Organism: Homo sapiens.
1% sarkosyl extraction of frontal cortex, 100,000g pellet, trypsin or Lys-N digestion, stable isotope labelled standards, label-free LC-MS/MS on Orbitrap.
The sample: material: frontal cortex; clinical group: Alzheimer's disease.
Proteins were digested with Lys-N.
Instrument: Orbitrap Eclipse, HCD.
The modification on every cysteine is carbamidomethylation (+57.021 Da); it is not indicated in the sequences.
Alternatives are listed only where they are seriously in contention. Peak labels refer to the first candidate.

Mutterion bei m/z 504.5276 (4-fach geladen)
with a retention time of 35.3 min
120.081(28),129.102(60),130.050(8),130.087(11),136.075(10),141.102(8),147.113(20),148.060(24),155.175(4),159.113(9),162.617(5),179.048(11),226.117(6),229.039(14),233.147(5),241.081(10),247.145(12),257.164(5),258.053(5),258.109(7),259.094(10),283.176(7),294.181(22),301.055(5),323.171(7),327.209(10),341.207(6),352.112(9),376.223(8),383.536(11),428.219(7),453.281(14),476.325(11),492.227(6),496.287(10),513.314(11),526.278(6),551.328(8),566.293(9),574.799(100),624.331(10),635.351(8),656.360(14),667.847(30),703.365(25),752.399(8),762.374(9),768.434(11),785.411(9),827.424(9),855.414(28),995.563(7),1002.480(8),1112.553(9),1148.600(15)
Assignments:
* 120.081 = imm F
* 129.102 = b2²⁺
* 130.087 = y1-NH3
* 147.113 = y1
* 226.117 = int. AGP
* 241.081 = int. EE-H2O
* 257.164 = b5²⁺
* 259.094 = int. EE
* 294.181 = y2
* 341.207 = b7²⁺
* 383.536 = y9³⁺
* 496.287 = b5-NH3
* 513.314 = b5
* 526.278 = y8²⁺
* 566.293 = y9-NH3²⁺
* 574.799 = y9²⁺
* 624.331 = y10²⁺
* 667.847 = y11²⁺
* 703.365 = y12²⁺
* 768.434 = b8
* 1148.600 = y9
Ranked matches:
  KKQAGPASVPLRTEEEFK, 0.99
PTMs: none | Calculated mass: 2014.0847 Da | Precursor error: -1.7 ppm | Share of listed intensity explained: 57% | Cleavages seen: 9 of 17 | Taxon: Homo sapiens | Order not fixed by the main ion series: Q3-G5, L11-E16